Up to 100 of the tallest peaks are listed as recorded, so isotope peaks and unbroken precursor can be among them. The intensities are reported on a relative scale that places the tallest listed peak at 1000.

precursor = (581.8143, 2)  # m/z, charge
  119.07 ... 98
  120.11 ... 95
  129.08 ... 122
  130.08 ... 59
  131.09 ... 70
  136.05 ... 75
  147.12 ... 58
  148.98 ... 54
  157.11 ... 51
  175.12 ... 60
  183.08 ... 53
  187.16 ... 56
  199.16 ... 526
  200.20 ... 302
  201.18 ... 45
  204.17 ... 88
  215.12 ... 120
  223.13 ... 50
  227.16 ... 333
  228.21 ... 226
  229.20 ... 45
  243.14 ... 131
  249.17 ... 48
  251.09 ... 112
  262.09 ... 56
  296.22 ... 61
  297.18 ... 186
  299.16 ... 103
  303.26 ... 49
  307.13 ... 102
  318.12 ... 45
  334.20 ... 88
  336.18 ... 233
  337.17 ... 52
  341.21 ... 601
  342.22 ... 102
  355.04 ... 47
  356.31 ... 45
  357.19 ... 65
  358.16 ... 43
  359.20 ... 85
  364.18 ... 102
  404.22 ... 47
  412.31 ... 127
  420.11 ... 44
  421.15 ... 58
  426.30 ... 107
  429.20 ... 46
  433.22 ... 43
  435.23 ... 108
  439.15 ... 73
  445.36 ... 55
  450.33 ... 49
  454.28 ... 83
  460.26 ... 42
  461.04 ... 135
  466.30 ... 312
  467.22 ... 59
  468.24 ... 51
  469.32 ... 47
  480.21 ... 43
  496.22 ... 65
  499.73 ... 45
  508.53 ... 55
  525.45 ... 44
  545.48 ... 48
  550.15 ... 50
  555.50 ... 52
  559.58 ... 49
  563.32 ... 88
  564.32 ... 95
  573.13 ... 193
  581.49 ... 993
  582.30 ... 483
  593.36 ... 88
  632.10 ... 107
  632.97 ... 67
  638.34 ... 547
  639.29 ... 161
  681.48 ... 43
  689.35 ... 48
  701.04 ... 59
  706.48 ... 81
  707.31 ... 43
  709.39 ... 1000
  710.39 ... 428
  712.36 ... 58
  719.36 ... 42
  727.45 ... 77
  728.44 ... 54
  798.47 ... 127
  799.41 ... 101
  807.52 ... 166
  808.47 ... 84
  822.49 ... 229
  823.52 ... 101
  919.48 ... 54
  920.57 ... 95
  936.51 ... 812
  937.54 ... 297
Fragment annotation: y1 = 175.12; y4 = 466.30; y6 = 638.34; y7 = 709.39; y8 = 822.49; y9 = 936.51; b2 = 227.16; b3 = 341.21; b4 = 454.28; y1-H2O = 157.11; y5-H2O = 563.32; y9-NH3 = 919.48; a2 = 199.16; a4 = 426.30; y5-NH3 or b6-H2O = 564.32; precursor-H2O 2+ = 573.13; imm(F) = 120.11; y4 M+1 = 467.22; y6 M+1 = 639.29; y7 M+1 = 710.39; y9 M+1 = 937.54
Top hit: IINIAGDGSFR
P(correct): 0.99
Mods: none
Explained intensity: 45%
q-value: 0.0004
Source protein: Acetolactate synthase (Ccel_0303, B8I5B0)
Location: 434-444
Order taken from the database: G6-D7, G8-F10

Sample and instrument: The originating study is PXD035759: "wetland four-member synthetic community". Conditions of this sample: organism: Ruminiclostridium cellulolyticum + Desulfovibrio vulgaris + Methanospirillum hungatei + Methanosaeta concilii; strain: H10 + Hildenborough + JF-1 + GP6; material: cells (quad-culture cell pellet); medium: modified VM medium with 10 g/L cellulose. Peptides were produced with trypsin as the protease. Measured on LTQ Orbitrap Elite (HCD). Fragment masses are of low resolution, good to about 0.5 m/z.